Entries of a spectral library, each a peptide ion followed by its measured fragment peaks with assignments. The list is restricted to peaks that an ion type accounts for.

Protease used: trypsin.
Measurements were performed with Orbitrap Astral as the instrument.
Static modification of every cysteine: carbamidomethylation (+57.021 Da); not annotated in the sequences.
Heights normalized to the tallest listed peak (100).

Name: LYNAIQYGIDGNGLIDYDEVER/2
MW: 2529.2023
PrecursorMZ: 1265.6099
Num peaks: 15
175.12 25 y(1)
277.15 28 b(2)
299.17 38 internal-NAI
349.15 48 internal-YNA
391.20 57 b(3)
434.24 31 a(4)
445.21 21 b(4)-NH3
462.23 100 b(4)
532.27 34 y(4)
810.36 34 y(6)
925.39 34 y(7)
1494.67 22 y(13)
1495.68 26 y(13) 13C
1664.78 44 y(15)
1827.84 38 y(16)
Certainty: 99%

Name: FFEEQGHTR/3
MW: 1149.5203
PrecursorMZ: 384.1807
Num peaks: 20
120.08 100 Imm-F
175.12 6 y(1)
249.12 15 internal-FE-CO
267.15 14 a(2)
276.17 6 y(2)
277.12 6 internal-FE
291.14 6 y(5)-NH3++
355.17 4 y(6)-H2O++
364.18 5 y(6)++
406.16 2 internal-FEE
413.22 6 y(3)
419.69 14 y(7)-H2O++
428.70 6 y(7)++
470.25 17 y(4)
502.23 6 y(8)++
581.28 3 y(5)-NH3
598.30 12 y(5)
709.34 3 y(6)-H2O
727.35 11 y(6)
856.39 4 y(7)
Certainty: 99%

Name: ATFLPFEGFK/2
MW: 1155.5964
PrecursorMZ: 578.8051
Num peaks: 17
120.08 73 Imm-F
145.10 20 a(2)
155.08 6 b(2)-H2O
173.09 13 b(2)
217.13 7 internal-PF-CO
245.13 7 internal-PF
302.15 54 b(3)-H2O
320.16 7 b(3)
351.20 12 y(3)
362.69 12 y(6)++
480.24 13 y(4)
627.31 6 y(5)
724.36 100 y(6)
837.45 12 y(7)
838.45 13 y(7) 13C
984.52 10 y(8)
985.52 11 y(8) 13C
Certainty: 99%

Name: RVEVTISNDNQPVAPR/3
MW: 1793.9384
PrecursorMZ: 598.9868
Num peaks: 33
175.12 6 y(1)
202.08 5 internal-SN
230.08 4 internal-ND
255.14 4 y(2)-NH3
270.17 20 y(5)++
272.17 29 y(2)
284.17 3 b(5)-H2O++
317.11 4 internal-SND
343.21 24 y(3)
385.22 4 b(3)
430.19 4 internal-ISND
431.15 5 internal-SNDN
442.28 8 y(4)
484.29 10 b(4)
507.76 5 b(9)++
539.33 100 y(5)
567.32 12 b(5)-H2O
585.33 21 b(5)
620.30 4 b(11)-NH3++
628.81 14 b(11)++
650.36 4 y(6)-NH3
667.39 7 y(6)
670.42 9 a(6)
698.42 31 b(6)
767.44 4 b(7)-H2O
781.43 8 y(7)
785.45 9 b(7)
896.45 5 y(8)
899.49 7 b(8)
1014.52 16 b(9)
1080.51 5 y(10)-NH3
1228.63 4 a(11)
1256.62 5 b(11)
Certainty: 99%